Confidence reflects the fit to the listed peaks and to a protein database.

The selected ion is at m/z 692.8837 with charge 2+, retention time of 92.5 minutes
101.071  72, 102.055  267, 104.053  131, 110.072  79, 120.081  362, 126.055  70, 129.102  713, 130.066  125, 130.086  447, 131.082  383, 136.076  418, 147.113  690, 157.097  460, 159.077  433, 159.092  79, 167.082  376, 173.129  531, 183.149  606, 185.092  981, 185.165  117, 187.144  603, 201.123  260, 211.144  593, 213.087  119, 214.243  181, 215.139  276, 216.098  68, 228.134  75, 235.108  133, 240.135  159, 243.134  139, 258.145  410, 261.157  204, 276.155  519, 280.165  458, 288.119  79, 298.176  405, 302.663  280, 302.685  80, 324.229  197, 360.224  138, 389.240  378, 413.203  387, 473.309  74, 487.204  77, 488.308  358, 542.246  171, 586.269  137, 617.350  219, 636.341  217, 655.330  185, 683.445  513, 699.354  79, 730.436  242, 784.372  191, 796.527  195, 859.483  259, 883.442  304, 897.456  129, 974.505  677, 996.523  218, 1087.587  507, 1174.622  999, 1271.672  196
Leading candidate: IPSLDELEVIEK (very high)
Chemical formula: C62H105N13O22 | Precursor error: +2.3 ppm | Share of listed intensity explained: 69% | Precursor neutral mass: 1383.753 Da | Stretches of unproven order: none
Peaks accounted for: 102.055 (imm. E), 129.102 (y1-H2O), 130.086 (y1-NH3), 147.113 (y1), 157.097 (PS-CO internal), 167.082 (PS-H2O internal), 173.129 (SL-CO internal), 183.149 (a2), 185.092 (PS internal), 201.123 (SL internal), 211.144 (b2), 215.139 (EL-CO internal), 243.134 (EL internal), 258.145 (y2-H2O), 276.155 (y2), 280.165 (b3-H2O), 298.176 (b3), 389.240 (y3), 413.203 (PSLD internal), 487.204 (DELE internal), 488.308 (y4), 542.246 (PSLDE internal), 617.350 (y5), 636.341 (y11^2+), 655.330 (b6), 730.436 (y6), 859.483 (y7), 897.456 (b8), 974.505 (y8), 996.523 (b9), 1087.587 (y9), 1174.622 (y10), 1271.672 (y11)

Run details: Sample conditions: organism: mouse gut metagenome; material: faeces. The enzyme used for digestion was trypsin. The peptide ions were fragmented by HCD; the mass spectrometer was Q Exactive HF.